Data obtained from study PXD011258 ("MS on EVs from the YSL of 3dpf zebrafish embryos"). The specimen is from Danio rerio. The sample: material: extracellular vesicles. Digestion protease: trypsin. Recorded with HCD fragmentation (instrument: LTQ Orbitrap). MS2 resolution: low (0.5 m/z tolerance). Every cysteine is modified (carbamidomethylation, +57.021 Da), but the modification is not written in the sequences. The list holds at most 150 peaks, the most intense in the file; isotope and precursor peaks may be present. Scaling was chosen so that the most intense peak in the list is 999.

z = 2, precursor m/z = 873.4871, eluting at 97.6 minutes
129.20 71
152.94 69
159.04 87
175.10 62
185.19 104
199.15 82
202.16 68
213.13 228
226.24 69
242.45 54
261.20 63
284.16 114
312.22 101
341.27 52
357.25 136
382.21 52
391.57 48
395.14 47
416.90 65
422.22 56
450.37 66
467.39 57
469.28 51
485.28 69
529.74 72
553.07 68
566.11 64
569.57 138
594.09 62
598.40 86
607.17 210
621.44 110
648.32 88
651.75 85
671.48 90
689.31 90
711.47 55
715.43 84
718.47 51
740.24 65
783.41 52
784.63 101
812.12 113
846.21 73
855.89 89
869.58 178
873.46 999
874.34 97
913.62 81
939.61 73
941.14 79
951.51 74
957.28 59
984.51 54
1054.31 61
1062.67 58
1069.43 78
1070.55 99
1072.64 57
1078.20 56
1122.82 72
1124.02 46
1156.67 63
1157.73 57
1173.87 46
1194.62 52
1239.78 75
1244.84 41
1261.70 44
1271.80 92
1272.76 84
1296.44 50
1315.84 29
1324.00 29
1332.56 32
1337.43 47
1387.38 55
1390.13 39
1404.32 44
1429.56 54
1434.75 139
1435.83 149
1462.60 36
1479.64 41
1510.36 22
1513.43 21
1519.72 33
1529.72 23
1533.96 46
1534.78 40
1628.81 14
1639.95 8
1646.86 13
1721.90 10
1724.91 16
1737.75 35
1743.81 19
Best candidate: VLVYDTADGTLIQPLK (confidence 0.99)
Modifications: none
Monoisotopic mass: 1744.9611 Da
Error: -0.8 ppm
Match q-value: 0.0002
From protein: Intraflagellar transport protein 122 homolog (ift122, Q6NYH1)
Protein's organism: Danio rerio
Precursor neutral mass: 1744.960 Da
Order not shown by the fragments: T6-A7, G9-T10, P14-K16
Annotated peaks: b2 213.13; y8 869.58; y13 13C 1435.83; y13 1434.75; y3 357.25; a3 284.16; a2 185.19; b3 312.22; y12 1271.80; y5 598.40; y12 13C 1272.76; y1-H2O 129.20; y4 485.28; y11 1156.67; y4-H2O 467.39; y11 13C 1157.73; y6 711.47; y9 984.51; y14 1533.96; b12 1261.70; y14 13C 1534.78; y15-H2O 1628.81; y15 1646.86